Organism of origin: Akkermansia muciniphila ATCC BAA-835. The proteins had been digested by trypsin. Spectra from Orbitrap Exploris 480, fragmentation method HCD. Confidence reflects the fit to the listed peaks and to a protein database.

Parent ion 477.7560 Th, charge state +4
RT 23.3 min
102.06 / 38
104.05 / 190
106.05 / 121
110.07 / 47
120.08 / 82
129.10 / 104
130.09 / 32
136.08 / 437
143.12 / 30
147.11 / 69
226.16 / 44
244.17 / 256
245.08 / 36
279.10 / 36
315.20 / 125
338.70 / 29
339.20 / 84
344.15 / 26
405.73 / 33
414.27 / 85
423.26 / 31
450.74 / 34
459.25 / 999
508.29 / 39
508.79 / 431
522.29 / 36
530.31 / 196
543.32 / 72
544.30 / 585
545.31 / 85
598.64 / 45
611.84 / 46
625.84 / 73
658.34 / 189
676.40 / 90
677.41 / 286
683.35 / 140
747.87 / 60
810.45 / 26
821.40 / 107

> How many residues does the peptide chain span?
Its length is 17 residues.

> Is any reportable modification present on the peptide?
No, nothing to report.

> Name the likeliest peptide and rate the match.
1. RGYRIVGDVAYDEVAPK	0.99

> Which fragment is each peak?
102.06 (Imm-E); 129.10 (y(1)-H2O+); 130.09 (y(1)-NH3+); 136.08 (Imm-Y); 147.11 (y(1)+); 226.16 (y(2)-H2O+); 244.17 (y(2)+); 245.08 (internal DE); 279.10 (internal YD); 315.20 (y(3)+); 344.15 (internal DEV); 414.27 (y(4)+); 450.74 (b(8)-NH3++); 459.25 (b(8)++); 508.79 (b(9)++); 543.32 (y(5)+); 544.30 (b(10)++); 625.84 (b(11)++); 658.34 (y(6)+); 683.35 (b(12)++); 747.87 (b(13)++); 821.40 (y(7)+)